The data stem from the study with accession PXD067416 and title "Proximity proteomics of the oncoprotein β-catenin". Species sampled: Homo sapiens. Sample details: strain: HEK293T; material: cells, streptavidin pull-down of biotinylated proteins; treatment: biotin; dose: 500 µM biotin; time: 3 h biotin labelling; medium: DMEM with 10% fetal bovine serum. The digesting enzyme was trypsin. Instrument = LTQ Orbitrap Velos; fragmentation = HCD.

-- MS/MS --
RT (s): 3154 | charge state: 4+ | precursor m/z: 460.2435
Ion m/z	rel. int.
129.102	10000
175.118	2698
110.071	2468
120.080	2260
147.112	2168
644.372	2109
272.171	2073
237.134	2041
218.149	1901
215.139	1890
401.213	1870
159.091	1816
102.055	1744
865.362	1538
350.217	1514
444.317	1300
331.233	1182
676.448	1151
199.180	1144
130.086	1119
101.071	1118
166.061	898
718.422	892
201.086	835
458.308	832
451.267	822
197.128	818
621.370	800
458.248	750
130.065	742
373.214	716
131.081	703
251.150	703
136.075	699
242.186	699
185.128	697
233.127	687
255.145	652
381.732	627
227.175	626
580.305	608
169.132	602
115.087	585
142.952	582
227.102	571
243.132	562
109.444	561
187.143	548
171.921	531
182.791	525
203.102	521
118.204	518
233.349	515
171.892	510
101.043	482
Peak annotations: y(1) (175.118), immonium H (110.071), y(6) (644.372), y(2) (272.171), b(2) (237.134), y(14)++++ (401.213), immonium W (159.091), immonium E (102.055), b(3) (350.217), immonium Q (101.071), b(4) (451.267), y(3) (373.214), y(2)-NH3 (255.145), b(5) (580.305)
Top hit: VHLTEDQWGKGTLTPR (99%)
Molecular formula: C81H128N24O25
Backbone bonds with an ion: 8 of 15
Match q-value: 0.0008
Source protein: E3 ubiquitin-protein ligase TRIM9 (TRIM9, Q9C026)
Organism: Homo sapiens
Order not shown by the fragments: V1-H2, D6-K10, G11-L13